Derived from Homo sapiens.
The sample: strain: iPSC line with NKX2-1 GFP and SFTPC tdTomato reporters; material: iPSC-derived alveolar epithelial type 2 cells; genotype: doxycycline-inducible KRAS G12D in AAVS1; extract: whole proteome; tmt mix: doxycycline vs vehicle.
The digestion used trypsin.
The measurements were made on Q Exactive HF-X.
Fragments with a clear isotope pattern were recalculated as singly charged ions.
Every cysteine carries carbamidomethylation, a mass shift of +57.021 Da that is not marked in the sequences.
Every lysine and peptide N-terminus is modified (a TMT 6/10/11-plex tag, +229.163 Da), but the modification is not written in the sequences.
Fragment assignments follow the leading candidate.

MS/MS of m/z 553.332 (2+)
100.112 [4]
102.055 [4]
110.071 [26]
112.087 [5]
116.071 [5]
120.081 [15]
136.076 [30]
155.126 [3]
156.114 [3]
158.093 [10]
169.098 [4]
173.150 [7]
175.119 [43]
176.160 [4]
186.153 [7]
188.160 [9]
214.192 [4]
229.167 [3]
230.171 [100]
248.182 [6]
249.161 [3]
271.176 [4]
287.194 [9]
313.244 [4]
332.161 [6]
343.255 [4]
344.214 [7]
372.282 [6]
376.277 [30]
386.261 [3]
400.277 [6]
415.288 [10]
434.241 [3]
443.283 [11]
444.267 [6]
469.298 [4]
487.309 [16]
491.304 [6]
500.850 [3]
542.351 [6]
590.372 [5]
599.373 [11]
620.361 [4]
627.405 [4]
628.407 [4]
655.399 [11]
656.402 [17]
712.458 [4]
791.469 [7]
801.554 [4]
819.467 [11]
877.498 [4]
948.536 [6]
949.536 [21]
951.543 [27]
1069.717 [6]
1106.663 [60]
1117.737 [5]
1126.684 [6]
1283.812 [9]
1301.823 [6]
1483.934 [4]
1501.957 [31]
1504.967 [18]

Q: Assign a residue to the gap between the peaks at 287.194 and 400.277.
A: Difference 113.083, in line with leucine or isoleucine (L/I) (residue mass 113.084).

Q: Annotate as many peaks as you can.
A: {"230.17": "tag ion", "175.12": "y1", "136.08": "immonium Y", "487.31": "b3", "819.47": "y7", "655.40": "b5", "158.09": "y1-NH3", "287.19": "b1", "332.16": "internal PAY", "372.28": "a2", "400.28": "b2", "112.09": "immonium R-NH3", "271.18": "y2-NH3", "469.30": "b3-H2O", "627.41": "a5", "434.24": "y3-NH3"}

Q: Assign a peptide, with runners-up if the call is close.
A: GLSPAYLR
Estimated probability: 95%